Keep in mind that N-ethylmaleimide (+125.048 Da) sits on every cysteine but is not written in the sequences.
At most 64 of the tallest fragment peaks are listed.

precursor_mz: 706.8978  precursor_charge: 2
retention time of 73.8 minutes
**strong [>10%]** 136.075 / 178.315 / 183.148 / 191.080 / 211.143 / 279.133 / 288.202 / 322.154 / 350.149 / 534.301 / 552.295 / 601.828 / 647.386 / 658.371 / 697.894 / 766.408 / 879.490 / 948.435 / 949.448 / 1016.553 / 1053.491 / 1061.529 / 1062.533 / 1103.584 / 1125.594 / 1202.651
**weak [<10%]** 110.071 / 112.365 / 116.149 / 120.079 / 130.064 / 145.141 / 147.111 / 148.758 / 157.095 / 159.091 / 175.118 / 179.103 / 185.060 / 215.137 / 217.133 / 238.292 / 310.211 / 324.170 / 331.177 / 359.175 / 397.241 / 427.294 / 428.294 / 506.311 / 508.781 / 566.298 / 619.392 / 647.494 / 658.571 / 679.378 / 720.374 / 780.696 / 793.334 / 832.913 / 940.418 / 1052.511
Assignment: PLVSHLSLYDIR
How sure: firm
Molecular formula: C65H105N17O18 | Monoisotopic mass: 1411.7823 Da | Error: -0.9 ppm | Cleavages seen: 10 of 11 | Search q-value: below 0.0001 | Precursor neutral mass: 1411.781 Da | Order taken from the database: Y9-D10
Marked peaks: 110.071 imm H, 136.075 imm Y, 175.118 y1, 183.148 a2, 211.143 b2, 288.202 y2, 310.211 b3, 397.241 b4, 506.311 a5, 508.781 y8^2, 534.301 b5, 552.295 y9^2, 566.298 y4, 601.828 y10^2, 619.392 a6, 647.386 b6, 658.371 y11^2, 679.378 y5, 697.894 prec-H2O^2, 766.408 y6, 879.490 y7, 1016.553 y8, 1103.584 y9, 1125.594 b10, 1202.651 y10

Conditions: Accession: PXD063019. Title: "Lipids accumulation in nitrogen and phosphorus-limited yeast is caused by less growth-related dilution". Species in the dataset: Yarrowia lipolytica and Rhodotorula toruloides. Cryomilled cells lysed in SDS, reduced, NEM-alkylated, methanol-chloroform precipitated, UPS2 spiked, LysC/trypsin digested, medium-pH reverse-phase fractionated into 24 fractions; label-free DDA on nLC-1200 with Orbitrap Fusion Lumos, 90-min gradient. Digestion: trypsin. Fragmentation technique: HCD.